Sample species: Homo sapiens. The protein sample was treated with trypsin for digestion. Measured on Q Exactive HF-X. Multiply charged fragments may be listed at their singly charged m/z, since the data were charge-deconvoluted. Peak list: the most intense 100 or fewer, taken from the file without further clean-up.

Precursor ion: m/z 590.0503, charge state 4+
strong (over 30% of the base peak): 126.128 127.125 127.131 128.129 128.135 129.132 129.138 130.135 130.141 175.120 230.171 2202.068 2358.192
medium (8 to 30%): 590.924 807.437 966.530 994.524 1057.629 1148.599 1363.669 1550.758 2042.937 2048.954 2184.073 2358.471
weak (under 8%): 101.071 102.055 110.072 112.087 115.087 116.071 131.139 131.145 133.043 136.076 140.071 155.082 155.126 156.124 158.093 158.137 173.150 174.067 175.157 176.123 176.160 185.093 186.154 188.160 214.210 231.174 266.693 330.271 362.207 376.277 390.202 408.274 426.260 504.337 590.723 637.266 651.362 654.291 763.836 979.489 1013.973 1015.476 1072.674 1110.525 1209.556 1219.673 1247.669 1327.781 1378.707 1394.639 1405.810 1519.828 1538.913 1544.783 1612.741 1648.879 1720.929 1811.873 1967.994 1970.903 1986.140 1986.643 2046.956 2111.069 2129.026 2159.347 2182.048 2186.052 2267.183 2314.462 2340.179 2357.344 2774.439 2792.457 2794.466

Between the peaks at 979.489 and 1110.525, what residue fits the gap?
A gap of 131.036 fits methionine (M), residue mass 131.040.

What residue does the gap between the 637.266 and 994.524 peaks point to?
Gap 357.258: lysine (K) with a TMT 6/10/11-plex tag, residue mass 357.258.

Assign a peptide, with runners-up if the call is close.
  [+229.1629]-C[+57.0215]SC[+57.0215]K[+229.1629]PGVMGDK[+229.1629]C[+57.0215]DR | secure, 99%

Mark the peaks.
imm(R-17) at 112.087 | reporter ion at 126.128 | reporter ion at 127.125 | reporter ion at 127.131 | reporter ion at 128.129 | reporter ion at 128.135 | reporter ion at 129.132 | reporter ion at 129.138 | reporter ion at 130.135 | reporter ion at 130.141 | reporter ion at 131.139 | reporter ion at 131.145 | imm(C(cam)) at 133.043 | y1-17 at 158.093 | y1 at 175.120 | y1 iso1 at 176.123 | tag ion at 230.171 | tag ion iso1 at 231.174 | a1 at 362.207 | b1 at 390.202 | b3 at 637.266 | y4 at 807.437 | a4 at 966.530 | y6 at 979.489 | b4 at 994.524 | y7 at 1110.525 | b6 at 1148.599 | a7 at 1219.673 | b7 at 1247.669 | y10 at 1363.669 | b8 at 1378.707 | b10 at 1550.758 | y11 at 1720.929 | y13 at 1967.994

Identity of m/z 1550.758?
Peak m/z 1550.758 -> b10: the first 10 residues (CSCKPGVMGD), charge 1+.

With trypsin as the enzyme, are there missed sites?
1 skipped, after K11.